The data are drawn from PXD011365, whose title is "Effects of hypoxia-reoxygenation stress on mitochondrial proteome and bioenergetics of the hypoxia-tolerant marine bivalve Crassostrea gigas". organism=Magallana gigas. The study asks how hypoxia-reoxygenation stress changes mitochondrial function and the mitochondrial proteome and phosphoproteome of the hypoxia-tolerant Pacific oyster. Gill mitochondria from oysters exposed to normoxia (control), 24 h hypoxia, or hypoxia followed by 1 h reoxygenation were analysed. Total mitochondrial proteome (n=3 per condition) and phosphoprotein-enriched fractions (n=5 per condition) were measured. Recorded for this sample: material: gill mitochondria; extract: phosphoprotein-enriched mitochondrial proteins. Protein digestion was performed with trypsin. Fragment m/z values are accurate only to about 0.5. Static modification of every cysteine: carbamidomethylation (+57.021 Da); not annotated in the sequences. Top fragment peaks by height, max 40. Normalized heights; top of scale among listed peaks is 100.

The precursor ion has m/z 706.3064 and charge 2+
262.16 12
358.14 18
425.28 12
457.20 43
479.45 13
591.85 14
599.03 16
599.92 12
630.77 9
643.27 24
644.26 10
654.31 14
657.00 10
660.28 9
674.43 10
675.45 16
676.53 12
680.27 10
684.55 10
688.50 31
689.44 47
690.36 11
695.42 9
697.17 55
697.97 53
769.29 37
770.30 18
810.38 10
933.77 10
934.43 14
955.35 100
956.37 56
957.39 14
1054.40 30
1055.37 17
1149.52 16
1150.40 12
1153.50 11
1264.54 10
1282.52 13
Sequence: DNQVWDTQYDK (99%)
Modified residues: none; Molecular formula: C61H86N16O23; Theoretical neutral mass: 1410.6052 Da; Mass error: -4.9 ppm; Observed mass: 1410.598 Da; Residues the ladder does not order: D1-N2, T7-Q8, D10-K11
Marked peaks: 955.35 [y7]; 956.37 [y7 iso1]; 697.17 [precursor-H2O 2+]; 457.20 [b4]; 769.29 [y6]; 1054.40 [y8]; 643.27 [b5]; 770.30 [y6 iso1]; 358.14 [b3]; 1055.37 [y8 iso1]; 591.85 [y9 2+]; 654.31 [y5]; 425.28 [y3]; 262.16 [y2]; 644.26 [b5 iso1]